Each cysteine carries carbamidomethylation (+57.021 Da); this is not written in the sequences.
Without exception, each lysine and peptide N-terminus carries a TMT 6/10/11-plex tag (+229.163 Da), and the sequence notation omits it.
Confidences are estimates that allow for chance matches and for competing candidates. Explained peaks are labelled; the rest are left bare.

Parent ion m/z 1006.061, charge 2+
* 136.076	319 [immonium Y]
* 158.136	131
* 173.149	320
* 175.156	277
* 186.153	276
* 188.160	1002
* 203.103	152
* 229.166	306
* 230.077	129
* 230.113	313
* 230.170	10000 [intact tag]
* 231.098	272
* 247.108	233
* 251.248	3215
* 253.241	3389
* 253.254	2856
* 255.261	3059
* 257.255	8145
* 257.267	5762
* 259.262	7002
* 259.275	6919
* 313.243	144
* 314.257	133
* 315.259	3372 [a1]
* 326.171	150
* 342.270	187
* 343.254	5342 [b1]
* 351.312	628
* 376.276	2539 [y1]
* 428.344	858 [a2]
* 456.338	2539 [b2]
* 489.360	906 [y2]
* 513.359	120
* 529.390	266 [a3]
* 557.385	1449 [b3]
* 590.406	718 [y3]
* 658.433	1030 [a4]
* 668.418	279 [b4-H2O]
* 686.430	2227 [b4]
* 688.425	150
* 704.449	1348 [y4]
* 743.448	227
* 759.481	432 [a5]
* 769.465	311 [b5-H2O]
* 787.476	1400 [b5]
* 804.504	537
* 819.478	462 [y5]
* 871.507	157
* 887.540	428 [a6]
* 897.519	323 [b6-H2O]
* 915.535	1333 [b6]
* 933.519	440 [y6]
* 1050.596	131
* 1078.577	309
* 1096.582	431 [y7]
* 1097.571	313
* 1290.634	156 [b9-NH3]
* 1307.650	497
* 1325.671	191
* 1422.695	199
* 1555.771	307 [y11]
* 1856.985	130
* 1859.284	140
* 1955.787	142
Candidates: {"LITETQYNDNTLK": 0.99}
Modifications: only the fixed ones
Elemental formula: C83[13C]8H149N19[15N]2O29
Intensity explained: 45%
Bonds covered: 12 of 12
Protein: Uncharacterized protein (MGAL_10B007857, A0A8B6DKJ4)
Location: 301-313

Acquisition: Derived from Mytilus galloprovincialis. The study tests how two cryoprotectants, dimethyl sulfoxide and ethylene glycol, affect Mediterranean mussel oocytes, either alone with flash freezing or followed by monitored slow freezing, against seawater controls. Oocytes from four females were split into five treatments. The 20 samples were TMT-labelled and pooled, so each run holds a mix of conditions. Conditions of this sample: material: oocytes; multiplexed conditions: seawater control, DMSO 1.5 M, ethylene glycol 1.5 M, each cryoprotectant with flash freezing or monitored slow freezing; fraction: 4. Enzyme used for proteolysis: trypsin. Instrument for these spectra: LTQ Orbitrap Elite.